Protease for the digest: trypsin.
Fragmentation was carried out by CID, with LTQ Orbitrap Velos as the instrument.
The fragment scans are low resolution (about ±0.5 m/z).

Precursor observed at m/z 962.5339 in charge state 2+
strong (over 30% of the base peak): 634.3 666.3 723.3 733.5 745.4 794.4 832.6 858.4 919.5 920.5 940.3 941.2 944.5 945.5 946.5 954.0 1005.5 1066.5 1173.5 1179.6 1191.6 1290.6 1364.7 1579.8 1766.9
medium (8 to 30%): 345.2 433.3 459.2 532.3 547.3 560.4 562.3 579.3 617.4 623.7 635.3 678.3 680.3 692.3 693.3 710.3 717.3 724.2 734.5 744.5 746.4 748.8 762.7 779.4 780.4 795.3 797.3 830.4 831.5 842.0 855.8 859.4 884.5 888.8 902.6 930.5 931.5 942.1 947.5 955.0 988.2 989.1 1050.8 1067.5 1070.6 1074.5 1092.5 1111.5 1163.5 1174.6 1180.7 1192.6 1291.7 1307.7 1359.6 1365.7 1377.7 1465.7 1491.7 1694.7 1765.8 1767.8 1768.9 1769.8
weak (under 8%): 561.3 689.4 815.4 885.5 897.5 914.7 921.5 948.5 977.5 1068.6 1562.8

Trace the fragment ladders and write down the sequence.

Precursor: m/z 962.5339; charge: 2+; neutral mass: 1923.053 Da.

Stepping through the y ions from the C-terminus, beginning from water plus a proton (19.018):
y2 433.3: +414.3 = maybe C(+125.05) + W, or G + K(+229.16); order not shown
y3 547.3: +114.0 = N
y4 634.3: +87.0 = S
y6 832.6: +198.3 = maybe P + T, or V + V; order not shown
y7 919.5: +86.9 = S
y8 1066.5: +147.0 = F
y9 1179.6: +113.1 = L/I
y10 1307.7: +128.1 = Q
y11 1364.7: +57.0 = G
y12 1465.7: +101.0 = T
y13 1579.8: +114.1 = N
From: last y ion; to: whole peptide (MH+); difference: 344.3 = D with the terminal +229.16

Starting from a proton (1.007), the b series reads from the N-terminus:
b1 345.2: +344.2 = D with the terminal +229.16
b2 459.2: +114.0 = N
b3 560.4: +101.2 = T
b4 617.4: +57.0 = G
b5 745.4: +128.0 = Q
b6 858.4: +113.0 = L/I
b7 1005.5: +147.1 = F
b8 1092.5: +87.0 = S
b9 1191.6: +99.1 = V
b10 1290.6: +99.0 = V
b11 1377.7: +87.1 = S
b12 1491.7: +114.0 = N
From the final b ion to the full peptide (MH+, water subtracted): 414.3 = maybe C(+125.05) + W, or G + K(+229.16); order not shown

That gives (tmt)-DNTGQLFSVVSN<gap 414.3>; these steps do not settle the rest. I and L are not distinguished.

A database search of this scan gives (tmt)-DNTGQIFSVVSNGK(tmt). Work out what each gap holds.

414.3 Da is GK(tmt), whose residues add up to 414.279.
Calculated mass 1923.047 Da; observed 1923.053 Da.

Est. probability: 99%
Interpreted peaks: 345.2 b(1) | 433.3 y(2) | 459.2 b(2) | 532.3 a(3) | 547.3 y(3) | 560.4 b(3) | 617.4 b(4) | 634.3 y(4) | 635.3 y(4) iso1 | 717.3 a(5) | 733.5 y(5) or y(12)++ | 745.4 b(5) | 746.4 b(5) iso1 | 815.4 y(6)-NH3 | 830.4 a(6) | 832.6 y(6) | 858.4 b(6) | 859.4 b(6) iso1 | 919.5 y(7) | 920.5 y(7) iso1 | 954.0 prec-H2O++ | 977.5 a(7) | 1005.5 b(7) | 1066.5 y(8) | 1067.5 y(8) iso1 | 1074.5 b(8)-H2O | 1092.5 b(8) | 1163.5 a(9) | 1173.5 b(9)-H2O | 1174.6 b(9)-H2O iso1 | 1179.6 y(9) | 1180.7 y(9) iso1 | 1191.6 b(9) | 1192.6 b(9) iso1 | 1290.6 b(10) | 1291.7 b(10) iso1 | 1307.7 y(10) | 1359.6 b(11)-H2O | 1364.7 y(11) | 1365.7 y(11) iso1 | 1377.7 b(11) | 1465.7 y(12) | 1491.7 b(12) | 1562.8 y(13)-NH3 | 1579.8 y(13)